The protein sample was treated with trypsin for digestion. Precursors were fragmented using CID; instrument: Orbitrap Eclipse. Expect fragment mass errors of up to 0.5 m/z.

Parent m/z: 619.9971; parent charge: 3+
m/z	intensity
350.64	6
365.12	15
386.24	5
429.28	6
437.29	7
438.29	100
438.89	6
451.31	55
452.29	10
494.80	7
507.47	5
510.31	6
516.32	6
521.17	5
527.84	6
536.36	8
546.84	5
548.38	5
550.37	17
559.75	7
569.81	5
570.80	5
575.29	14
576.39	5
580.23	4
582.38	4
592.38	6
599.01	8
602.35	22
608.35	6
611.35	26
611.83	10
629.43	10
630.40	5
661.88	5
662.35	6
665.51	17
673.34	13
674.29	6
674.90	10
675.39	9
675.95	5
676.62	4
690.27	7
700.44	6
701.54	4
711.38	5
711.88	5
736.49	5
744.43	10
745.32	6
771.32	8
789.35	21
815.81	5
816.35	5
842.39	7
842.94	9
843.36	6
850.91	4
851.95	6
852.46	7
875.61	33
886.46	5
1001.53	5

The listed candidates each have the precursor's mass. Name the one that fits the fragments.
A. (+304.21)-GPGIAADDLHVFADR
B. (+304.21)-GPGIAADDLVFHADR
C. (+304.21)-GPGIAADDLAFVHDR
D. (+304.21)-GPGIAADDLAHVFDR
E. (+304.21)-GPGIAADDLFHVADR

D, which is (+304.21)-GPGIAADDLAHVFDR. How many b and y ions does each candidate match? 11 for A, 10 for B, 11 for C, 15 for D and 10 for E.

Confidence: firm, 99%
Fragment assignments: 429.28 -> y7^2+ | 437.29 -> y3 | 516.32 -> b3 | 536.36 -> y4 | 611.35 -> b4-H2O | 629.43 -> b4 | 630.40 -> b4 isotope | 661.88 -> b11^2+ | 673.34 -> y5 | 674.29 -> y5 isotope | 711.38 -> b12^2+ | 744.43 -> y6 | 745.32 -> y6 isotope | 886.46 -> b7 | 1001.53 -> b8